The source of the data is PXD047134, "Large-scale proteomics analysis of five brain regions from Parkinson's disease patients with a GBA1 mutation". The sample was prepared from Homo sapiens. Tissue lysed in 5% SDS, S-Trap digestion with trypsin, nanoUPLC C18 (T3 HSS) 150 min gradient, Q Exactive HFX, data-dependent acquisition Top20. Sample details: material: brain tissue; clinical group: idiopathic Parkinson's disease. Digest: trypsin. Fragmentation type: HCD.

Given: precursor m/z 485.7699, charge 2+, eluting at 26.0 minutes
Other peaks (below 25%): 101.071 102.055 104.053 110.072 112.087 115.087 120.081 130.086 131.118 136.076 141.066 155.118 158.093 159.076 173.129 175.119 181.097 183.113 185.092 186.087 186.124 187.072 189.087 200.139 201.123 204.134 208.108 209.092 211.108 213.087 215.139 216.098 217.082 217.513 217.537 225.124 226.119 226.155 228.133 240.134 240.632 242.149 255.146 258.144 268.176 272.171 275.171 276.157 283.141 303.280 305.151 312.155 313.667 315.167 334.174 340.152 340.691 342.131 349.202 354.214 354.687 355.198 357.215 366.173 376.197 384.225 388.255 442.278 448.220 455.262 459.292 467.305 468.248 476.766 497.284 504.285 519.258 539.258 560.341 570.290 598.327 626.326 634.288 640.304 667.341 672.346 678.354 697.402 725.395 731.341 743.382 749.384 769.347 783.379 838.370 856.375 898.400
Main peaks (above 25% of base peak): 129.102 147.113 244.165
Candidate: QPGQTALAGK
Certainty: confident, 99%
Modifications: none | Calculated mass: 969.5243 Da | Mass error: +0.9 ppm | Matched intensity: 22% | Backbone bonds with an ion: 8 of 9 | Taxon: Homo sapiens | Stretches of unproven order: Q1-P2
Marked peaks:
y1: 147.11
y2: 204.13
y3: 275.17
y4: 388.26
y5: 459.29
y6: 560.34
b2: 226.12
b3: 283.14
y1-H2O: 129.10
y1-NH3: 130.09
y2-H2O: 186.12
y3-NH3: 258.14
b2-H2O: 208.11
b2-NH3: 209.09
b7-H2O: 678.35
a1: 101.07
a3: 255.15
prec-H2O++: 476.77
Likely co-fragmented peptide: KRPDEVPDAGPM[Oxidation]K, charge 3, m/z 485.91; its peaks: y4 448.22, b4 497.28, y5 519.26, b5 626.33, y6 634.29, b6 725.40, y7 731.34